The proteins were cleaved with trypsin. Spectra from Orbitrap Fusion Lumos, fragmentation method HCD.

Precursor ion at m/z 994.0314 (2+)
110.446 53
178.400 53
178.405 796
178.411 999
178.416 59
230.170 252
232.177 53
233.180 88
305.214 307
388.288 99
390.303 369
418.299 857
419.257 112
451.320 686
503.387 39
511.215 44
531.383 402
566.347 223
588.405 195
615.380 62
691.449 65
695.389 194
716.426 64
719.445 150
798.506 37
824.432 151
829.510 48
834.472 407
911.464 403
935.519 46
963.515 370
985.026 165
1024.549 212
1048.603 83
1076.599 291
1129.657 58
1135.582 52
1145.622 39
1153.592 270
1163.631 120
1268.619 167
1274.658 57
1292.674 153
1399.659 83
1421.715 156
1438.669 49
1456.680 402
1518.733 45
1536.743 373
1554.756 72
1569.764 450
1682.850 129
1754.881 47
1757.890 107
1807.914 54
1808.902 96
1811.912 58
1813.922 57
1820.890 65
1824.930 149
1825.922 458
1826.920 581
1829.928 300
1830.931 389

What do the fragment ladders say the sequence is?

The precursor ion at m/z 994.0314 carries charge 2+, so its neutral mass is 1986.048 Da.

In the y series, reading runs from the C-terminus and begins at water plus a proton (19.018):
y1 451.320: +432.302 = K(+304.21)
y2 566.347: +115.027 = D
y3 695.389: +129.042 = E
y4 824.432: +129.043 = E
y5 911.464: +87.032 = S
y6 1024.549: +113.085 = L/I
y7 1153.592: +129.043 = E
y8 1268.619: +115.027 = D
y9 1399.659: +131.040 = M
y10 1456.680: +57.021 = G
y11 1569.764: +113.084 = L/I
The whole peptide (MH+) lies 417.29 above the last y ion, matching L/I with the terminal +304.21

b series, read from the N-terminus, beginning at a proton (1.007):
b1 418.299: +417.292 = L/I with the terminal +304.21
b2 531.383: +113.084 = L/I
b3 588.405: +57.022 = G
b4 719.445: +131.040 = M
b5 834.472: +115.027 = D
b6 963.515: +129.043 = E
b7 1076.599: +113.084 = L/I
b8 1163.631: +87.032 = S
b9 1292.674: +129.043 = E
b10 1421.715: +129.041 = E
b11 1536.743: +115.028 = D
Last b ion to whole peptide (MH+, less water): 432.30 = K(+304.21)

[+304.2071]-ILGMDELSEEDK[+304.2071] is the matched peptide, and its calculated mass is 1986.048 Da. Telling L from I takes more than these masses.

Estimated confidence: very strong
Identified fragments:
| m/z | ion |
|---|---|
| 305.21 | cleaved tag |
| 390.30 | a(1) |
| 418.30 | b(1) |
| 451.32 | y(1) |
| 503.39 | a(2) |
| 531.38 | b(2) |
| 566.35 | y(2) |
| 588.41 | b(3) |
| 691.45 | a(4) |
| 695.39 | y(3) |
| 719.45 | b(4) |
| 824.43 | y(4) |
| 834.47 | b(5) |
| 911.46 | y(5) |
| 935.52 | a(6) |
| 963.52 | b(6) |
| 985.03 | p-18^2 |
| 1024.55 | y(6) |
| 1048.60 | a(7) |
| 1076.60 | b(7) |
| 1135.58 | y(7)-18 |
| 1145.62 | b(8)-18 |
| 1153.59 | y(7) |
| 1163.63 | b(8) |
| 1268.62 | y(8) |
| 1274.66 | b(9)-18 |
| 1292.67 | b(9) |
| 1399.66 | y(9) |
| 1421.72 | b(10) |
| 1438.67 | y(10)-18 |
| 1456.68 | y(10) |
| 1518.73 | b(11)-18 |
| 1536.74 | b(11) |
| 1569.76 | y(11) |